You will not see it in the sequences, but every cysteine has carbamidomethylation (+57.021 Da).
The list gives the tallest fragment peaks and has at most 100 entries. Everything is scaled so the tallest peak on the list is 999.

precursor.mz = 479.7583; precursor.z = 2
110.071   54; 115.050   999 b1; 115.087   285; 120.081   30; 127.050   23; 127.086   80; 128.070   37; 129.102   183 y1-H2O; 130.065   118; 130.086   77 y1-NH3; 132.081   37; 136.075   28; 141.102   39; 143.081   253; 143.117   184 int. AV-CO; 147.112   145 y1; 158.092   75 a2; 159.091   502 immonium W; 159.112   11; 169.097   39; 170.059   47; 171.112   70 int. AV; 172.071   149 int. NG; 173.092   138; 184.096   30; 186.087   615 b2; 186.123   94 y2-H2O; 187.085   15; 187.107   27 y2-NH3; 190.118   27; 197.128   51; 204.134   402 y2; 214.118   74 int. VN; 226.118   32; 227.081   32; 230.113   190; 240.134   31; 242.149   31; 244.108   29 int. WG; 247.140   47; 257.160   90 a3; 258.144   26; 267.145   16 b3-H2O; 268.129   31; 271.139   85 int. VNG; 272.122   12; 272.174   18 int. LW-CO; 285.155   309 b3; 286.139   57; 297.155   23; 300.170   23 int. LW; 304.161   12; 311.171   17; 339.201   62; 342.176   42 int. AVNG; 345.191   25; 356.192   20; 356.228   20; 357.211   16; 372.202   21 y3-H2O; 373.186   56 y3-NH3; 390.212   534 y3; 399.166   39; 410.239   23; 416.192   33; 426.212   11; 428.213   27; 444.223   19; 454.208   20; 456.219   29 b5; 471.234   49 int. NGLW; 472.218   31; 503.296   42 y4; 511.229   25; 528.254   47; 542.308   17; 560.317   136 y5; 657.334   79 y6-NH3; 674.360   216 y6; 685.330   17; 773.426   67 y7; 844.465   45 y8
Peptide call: [+43.0058]-AAVNGLWGK
Conf.: probable
Other contenders: none
Formula: C43H67N13O12 | Share of listed intensity explained: 70% | Backbone bonds with an ion: 8 of 8 | Residues the ladder does not order: none

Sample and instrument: The sample was sourced from Rattus norvegicus. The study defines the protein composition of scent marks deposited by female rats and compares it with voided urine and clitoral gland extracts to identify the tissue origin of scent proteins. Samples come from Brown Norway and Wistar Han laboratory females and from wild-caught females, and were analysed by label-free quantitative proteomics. Sample details: method: nanoLC-MS/MS, data-dependent acquisition, label-free. Proteolytic enzyme: trypsin.